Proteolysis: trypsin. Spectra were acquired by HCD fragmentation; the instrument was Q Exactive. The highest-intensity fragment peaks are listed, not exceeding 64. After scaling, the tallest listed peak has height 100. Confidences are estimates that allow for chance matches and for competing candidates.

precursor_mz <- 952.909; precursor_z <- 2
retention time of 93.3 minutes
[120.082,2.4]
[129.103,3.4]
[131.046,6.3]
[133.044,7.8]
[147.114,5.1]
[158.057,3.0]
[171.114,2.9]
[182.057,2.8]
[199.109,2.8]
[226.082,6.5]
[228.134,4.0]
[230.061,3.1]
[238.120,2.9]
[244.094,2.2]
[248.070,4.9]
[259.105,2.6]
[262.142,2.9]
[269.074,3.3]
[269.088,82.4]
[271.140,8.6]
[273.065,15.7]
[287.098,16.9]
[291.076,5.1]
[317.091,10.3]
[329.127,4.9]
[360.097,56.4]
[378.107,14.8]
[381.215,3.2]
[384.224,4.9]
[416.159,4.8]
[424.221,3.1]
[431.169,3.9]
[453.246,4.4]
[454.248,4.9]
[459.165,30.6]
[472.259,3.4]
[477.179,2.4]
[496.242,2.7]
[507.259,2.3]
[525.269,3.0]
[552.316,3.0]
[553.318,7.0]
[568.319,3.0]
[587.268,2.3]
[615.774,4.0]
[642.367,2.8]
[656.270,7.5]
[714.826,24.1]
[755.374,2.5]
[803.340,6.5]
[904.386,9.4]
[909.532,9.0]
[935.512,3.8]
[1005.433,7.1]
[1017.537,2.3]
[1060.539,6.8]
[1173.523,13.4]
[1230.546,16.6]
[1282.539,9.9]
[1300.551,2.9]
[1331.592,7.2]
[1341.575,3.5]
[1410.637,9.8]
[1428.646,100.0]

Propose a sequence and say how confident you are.
[Carbamyl]-SC[Carbamidomethyl]SVPTGPATTFC[Carbamidomethyl]SFDK, fairly confident, 90%

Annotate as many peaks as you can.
[(120.082, "F immonium"), (129.103, "y1-H2O"), (131.046, "b1"), (133.044, "C(cam) immonium"), (147.114, "y1"), (171.114, "PT-CO internal"), (199.109, "PT internal"), (230.061, "C[Carbamidomethyl]S-H2O internal"), (248.070, "C[Carbamidomethyl]S internal"), (262.142, "y2"), (273.065, "b2-H2O"), (291.076, "b2"), (360.097, "b3-H2O"), (378.107, "b3"), (424.221, "PTGPA internal"), (459.165, "b4-H2O"), (477.179, "b4"), (496.242, "y4"), (525.269, "PTGPAT internal"), (587.268, "y10(2+)"), (615.774, "y11(2+)"), (656.270, "y5"), (714.826, "y13(2+)"), (803.340, "y6"), (904.386, "y7"), (1005.433, "y8"), (1173.523, "y10"), (1230.546, "y11"), (1331.592, "y12"), (1410.637, "y13-H2O"), (1428.646, "y13")]

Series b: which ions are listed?
b1, b2, b3 and b4.